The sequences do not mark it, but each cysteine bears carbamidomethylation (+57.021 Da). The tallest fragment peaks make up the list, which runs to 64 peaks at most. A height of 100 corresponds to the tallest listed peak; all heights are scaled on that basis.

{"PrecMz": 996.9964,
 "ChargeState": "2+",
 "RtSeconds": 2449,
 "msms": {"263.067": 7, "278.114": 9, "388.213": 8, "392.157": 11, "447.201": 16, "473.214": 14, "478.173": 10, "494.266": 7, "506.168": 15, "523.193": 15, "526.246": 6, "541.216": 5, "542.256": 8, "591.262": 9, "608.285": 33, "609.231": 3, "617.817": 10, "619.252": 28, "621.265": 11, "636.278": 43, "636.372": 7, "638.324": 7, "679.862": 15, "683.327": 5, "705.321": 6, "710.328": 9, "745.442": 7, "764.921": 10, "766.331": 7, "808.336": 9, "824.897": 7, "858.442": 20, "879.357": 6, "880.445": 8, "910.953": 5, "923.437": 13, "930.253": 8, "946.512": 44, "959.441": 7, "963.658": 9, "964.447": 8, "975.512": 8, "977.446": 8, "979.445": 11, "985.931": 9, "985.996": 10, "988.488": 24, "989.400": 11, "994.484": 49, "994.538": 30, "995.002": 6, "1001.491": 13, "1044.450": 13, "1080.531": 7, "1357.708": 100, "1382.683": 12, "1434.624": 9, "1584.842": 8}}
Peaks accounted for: 278.11 b2, 506.17 b5-NH3, 523.19 b5, 608.29 a6, 619.25 b6-NH3, 636.28 b6, 745.44 y7, 858.44 y16 2+, 988.49 parent-NH3 2+, 1357.71 y12, 1434.62 b13, 1584.84 y15
Proposed peptide: YNMGGIPTNYHGEVVTIK, fairly high, 90%
Chemical formula: C89H137N23O27S; Precursor mass error: +0.4 ppm; Bond coverage: 6 of 17; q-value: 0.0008; Source protein: Succinate dehydrogenase [ubiquinone] flavoprotein subunit 1, mitochondrial (SDH1-1, O82663); Position in protein: 397-414; Protein's organism: Arabidopsis thaliana; Cleavage: one end was not made by the enzyme

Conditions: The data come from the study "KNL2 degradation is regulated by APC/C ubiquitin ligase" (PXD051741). This one is from Arabidopsis thaliana. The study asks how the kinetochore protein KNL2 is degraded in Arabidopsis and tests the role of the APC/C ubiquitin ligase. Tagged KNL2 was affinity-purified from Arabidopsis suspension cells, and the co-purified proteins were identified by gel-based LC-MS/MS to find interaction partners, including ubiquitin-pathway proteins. Conditions of this sample: extract: IgG bead affinity purification, in-gel tryptic digest. The proteins underwent trypsin digestion. Recorded on maXis.